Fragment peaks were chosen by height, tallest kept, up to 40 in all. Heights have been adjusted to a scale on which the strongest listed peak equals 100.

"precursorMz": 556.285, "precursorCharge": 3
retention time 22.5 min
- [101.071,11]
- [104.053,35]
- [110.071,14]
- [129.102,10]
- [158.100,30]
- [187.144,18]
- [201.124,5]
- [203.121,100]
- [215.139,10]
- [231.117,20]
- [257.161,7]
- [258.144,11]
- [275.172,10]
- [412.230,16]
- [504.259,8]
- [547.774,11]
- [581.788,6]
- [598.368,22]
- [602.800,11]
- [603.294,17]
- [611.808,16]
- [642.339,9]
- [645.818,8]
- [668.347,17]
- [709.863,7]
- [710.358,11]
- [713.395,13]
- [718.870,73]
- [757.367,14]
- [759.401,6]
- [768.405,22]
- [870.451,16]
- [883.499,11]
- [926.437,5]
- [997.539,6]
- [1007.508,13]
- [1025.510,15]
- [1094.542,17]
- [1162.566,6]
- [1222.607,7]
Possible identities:
  MVTLQSHLDMVHQK - confident, 99%
PTMs: none
Calculated monoisotopic mass: 1665.8331 Da
Bonds covered: 11 of 13
Protein: Cytosol non-specific dipeptidase (Celly_0270, F0RH67)
Position in protein: 71-84
Peak assignments:
- [101.071,11] = imm Q
- [104.053,35] = imm M
- [110.071,14] = imm H
- [129.102,10] = y1-18
- [158.100,30] = n/a
- [187.144,18] = int(TL-28)
- [201.124,5] = int(VT)
- [203.121,100] = a2
- [215.139,10] = int(TL)
- [231.117,20] = b2
- [257.161,7] = y2-18
- [258.144,11] = y2-17
- [275.172,10] = y2
- [412.230,16] = y3
- [504.259,8] = y8(2+)
- [547.774,11] = y9(2+)
- [581.788,6] = n/a
- [598.368,22] = n/a
- [602.800,11] = y10-18(2+)
- [603.294,17] = y10-17(2+)
- [611.808,16] = y10(2+)
- [642.339,9] = y5
- [645.818,8] = n/a
- [668.347,17] = y11(2+)
- [709.863,7] = y12-18(2+)
- [710.358,11] = y12-17(2+)
- [713.395,13] = n/a
- [718.870,73] = y12(2+)
- [757.367,14] = y6
- [759.401,6] = y13-18(2+)
- [768.405,22] = y13(2+)
- [870.451,16] = y7
- [883.499,11] = n/a
- [926.437,5] = n/a
- [997.539,6] = n/a
- [1007.508,13] = y8
- [1025.510,15] = b9
- [1094.542,17] = y9
- [1162.566,6] = n/a
- [1222.607,7] = y10
Probable second peptide in the scan: INGIDPQVVR (2+, m/z 555.82): 598.368 y5, 713.395 y6, 883.499 y8, 997.539 y9

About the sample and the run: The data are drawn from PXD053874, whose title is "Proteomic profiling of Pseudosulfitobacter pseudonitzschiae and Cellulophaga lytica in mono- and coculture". The study's record names Cellulophaga lytica and Pseudosulfitobacter pseudonitzschiae. Recorded for this sample: material: cells from agar colonies; medium: RMAR agar (1.2% agar). The proteins underwent trypsin digestion. Fragmentation: HCD; instrument: Orbitrap Exploris 480.